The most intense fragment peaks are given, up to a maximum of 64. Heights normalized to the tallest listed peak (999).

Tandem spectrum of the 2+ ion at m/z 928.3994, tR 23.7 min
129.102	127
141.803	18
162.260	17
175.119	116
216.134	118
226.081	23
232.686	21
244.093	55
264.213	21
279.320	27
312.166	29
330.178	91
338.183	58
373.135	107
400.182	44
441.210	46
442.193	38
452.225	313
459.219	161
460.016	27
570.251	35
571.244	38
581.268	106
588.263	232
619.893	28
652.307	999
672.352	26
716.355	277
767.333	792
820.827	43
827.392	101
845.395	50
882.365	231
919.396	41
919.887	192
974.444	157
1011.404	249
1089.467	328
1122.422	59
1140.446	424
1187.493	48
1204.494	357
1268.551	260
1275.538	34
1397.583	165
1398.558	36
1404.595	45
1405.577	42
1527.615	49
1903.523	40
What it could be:
1. SKNEEKEEDDAENYR (99%)
PTMs: none; Chemical formula: C74H114N22O34; Precursor error: -1.4 ppm; Matched intensity: 92%; Bonds covered: 13 of 14; Protein: Dimethyladenosine transferase 1, mitochondrial (TFB1M, Q8WVM0); Location: 331-345
Interpreted peaks: 175.119 [y(1)], 338.183 [y(2)], 452.225 [y(3)], 581.268 [y(4)], 652.307 [y(5)], 767.333 [y(6)], 882.365 [y(7)], 1011.404 [y(8)], 1140.446 [y(9)], 1268.551 [y(10)], 1397.583 [y(11)], 820.827 [y(13)(2+)], 216.134 [b(2)], 330.178 [b(3)], 459.219 [b(4)], 588.263 [b(5)], 716.355 [b(6)], 845.395 [b(7)], 974.444 [b(8)], 1089.467 [b(9)], 1204.494 [b(10)], 1275.538 [b(11)], 1404.595 [b(12)], 1122.422 [y(9)-18], 312.166 [b(3)-18], 441.210 [b(4)-18], 442.193 [b(4)-17], 570.251 [b(5)-18], 571.244 [b(5)-17], 827.392 [b(7)-18], 919.396 [parent-18(2+)], 919.887 [parent-17(2+)], 226.081 [NE-18 internal], 244.093 [NE internal], 373.135 [NEE internal]

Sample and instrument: The sample is from Homo sapiens. Digestion of the proteins employed trypsin. How were the ions fragmented? By HCD.